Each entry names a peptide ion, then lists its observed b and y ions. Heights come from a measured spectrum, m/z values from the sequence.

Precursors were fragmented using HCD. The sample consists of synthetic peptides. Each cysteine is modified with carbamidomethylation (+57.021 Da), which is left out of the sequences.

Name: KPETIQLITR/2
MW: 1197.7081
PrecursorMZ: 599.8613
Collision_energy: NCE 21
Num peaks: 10
175.119 3 y1
226.155 38 b2
276.167 3 y2
355.198 5 b3
535.814 100 y9^2
569.329 5 b5
630.393 11 y5
844.525 18 y7
973.568 48 y8
1070.620 61 y9

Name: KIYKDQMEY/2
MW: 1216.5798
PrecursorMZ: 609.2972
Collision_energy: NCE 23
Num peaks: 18
182.081 15 y1
242.186 13 b2
311.124 9 y2
388.719 2 b6^2
405.250 11 b3
442.164 7 y3
454.239 3 b7^2
518.760 100 b8^2
533.345 7 b4
570.223 5 y4
648.372 6 b5
685.250 3 y5
776.430 9 b6
813.345 8 y6
907.471 27 b7
976.408 60 y7
1036.513 16 b8
1089.492 38 y8

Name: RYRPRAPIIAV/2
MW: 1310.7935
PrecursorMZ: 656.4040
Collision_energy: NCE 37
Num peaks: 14
118.086 27 y1
189.123 66 y2
320.172 32 b2
365.217 29 b5^2
449.262 15 b7^2
476.273 58 b3
496.822 40 y9^2
505.804 60 b8^2
562.346 55 b9^2
578.353 52 y10^2
597.865 34 b10^2
836.535 100 y8
992.636 32 y9
1155.700 31 y10

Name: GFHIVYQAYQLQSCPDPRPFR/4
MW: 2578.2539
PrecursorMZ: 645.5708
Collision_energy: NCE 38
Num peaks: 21
175.119 16 y1
322.187 1 y2
336.701 100 y5^2
342.156 18 b3
419.240 12 y3
423.219 2 b7^2
442.741 1 y7^2
455.240 14 b4
458.737 2 b8^2
522.756 2 y8^2
554.309 12 b5
566.272 6 y9^2
604.298 2 b10^2
630.301 5 y10^2
672.394 39 y5
686.843 9 y11^2
717.372 8 b6
750.872 2 y12^2
845.430 9 b7
916.468 12 b8
1207.589 2 b10

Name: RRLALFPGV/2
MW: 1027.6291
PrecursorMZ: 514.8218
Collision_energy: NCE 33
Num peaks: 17
118.086 3 y1
175.108 2 y2
249.169 3 b4^2
272.160 100 y3
305.711 10 b5^2
313.210 3 b2
379.245 43 b6^2
419.229 10 y4
426.294 1 b3
427.772 19 b7^2
436.771 1 y8^2
456.282 18 b8^2
497.331 3 b4
610.415 10 b5
757.483 25 b6
872.535 2 y8
911.557 2 b8